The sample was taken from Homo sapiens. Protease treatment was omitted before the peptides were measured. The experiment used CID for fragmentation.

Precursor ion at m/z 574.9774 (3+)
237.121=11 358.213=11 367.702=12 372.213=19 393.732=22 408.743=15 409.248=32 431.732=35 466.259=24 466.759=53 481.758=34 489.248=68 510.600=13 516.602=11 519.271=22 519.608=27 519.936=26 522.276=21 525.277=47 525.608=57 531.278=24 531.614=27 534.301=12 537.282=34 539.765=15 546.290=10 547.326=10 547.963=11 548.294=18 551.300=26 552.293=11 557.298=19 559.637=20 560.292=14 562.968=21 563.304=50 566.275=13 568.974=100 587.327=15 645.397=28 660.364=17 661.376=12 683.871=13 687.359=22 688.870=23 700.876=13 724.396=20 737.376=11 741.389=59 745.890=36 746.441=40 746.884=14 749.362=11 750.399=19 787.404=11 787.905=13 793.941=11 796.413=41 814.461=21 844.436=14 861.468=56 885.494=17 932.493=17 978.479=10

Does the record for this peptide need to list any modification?
None to report.

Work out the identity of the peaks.
645.397 -> y6, 746.441 -> y7 +T, 861.468 -> y8 +D, 932.493 -> y9 +A, 466.759 -> y9++, 660.364 -> y12++ +KQM, 724.396 -> y13++ +K, 551.300 -> y15+++ +GF, 431.732 -> b8++, 489.248 -> b9++ +D, 539.765 -> b10++ +T, 688.870 -> b13++ +GKL, 745.890 -> b14++ +N, 796.413 -> b15++ +T, 844.436 -> b8-H2O, 737.376 -> b14-NH3++, 787.404 -> b15-H2O++, 787.905 -> b15-NH3++, 568.974 -> parent-H2O+++

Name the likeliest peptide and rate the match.
AGFKKQMADTGKLNTL, probability 0.99